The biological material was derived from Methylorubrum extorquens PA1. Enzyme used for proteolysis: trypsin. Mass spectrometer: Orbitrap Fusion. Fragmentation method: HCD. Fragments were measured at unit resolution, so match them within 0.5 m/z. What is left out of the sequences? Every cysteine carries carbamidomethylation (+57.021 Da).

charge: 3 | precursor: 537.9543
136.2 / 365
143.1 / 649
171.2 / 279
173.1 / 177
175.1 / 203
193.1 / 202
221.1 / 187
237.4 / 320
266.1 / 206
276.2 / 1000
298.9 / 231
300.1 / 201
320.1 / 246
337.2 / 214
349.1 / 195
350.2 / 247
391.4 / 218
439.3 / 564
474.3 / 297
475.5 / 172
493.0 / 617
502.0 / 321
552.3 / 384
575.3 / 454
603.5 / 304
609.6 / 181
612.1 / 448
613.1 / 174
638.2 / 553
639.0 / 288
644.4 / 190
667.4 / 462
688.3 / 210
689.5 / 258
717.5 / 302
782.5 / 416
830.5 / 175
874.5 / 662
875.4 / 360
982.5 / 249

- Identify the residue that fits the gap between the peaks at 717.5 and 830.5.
  gap=113.0; residue=leucine or isoleucine (L/I); residue mass=113.1

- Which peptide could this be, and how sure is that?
  KAHPPVSLDDLYTR
Confidence: very strong
Could also be: none

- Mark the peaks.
  136.2: immonium Y
175.1: y1
266.1: b5++
276.2: y2
337.2: b3
350.2: b7-H2O++
439.3: y3
552.3: y4
638.2: y11++
667.4: y5
717.5: b7
782.5: y6
830.5: b8
982.5: y8

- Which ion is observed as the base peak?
  m/z 276.2 = y2; the last 2 residues (TR), charge 1+.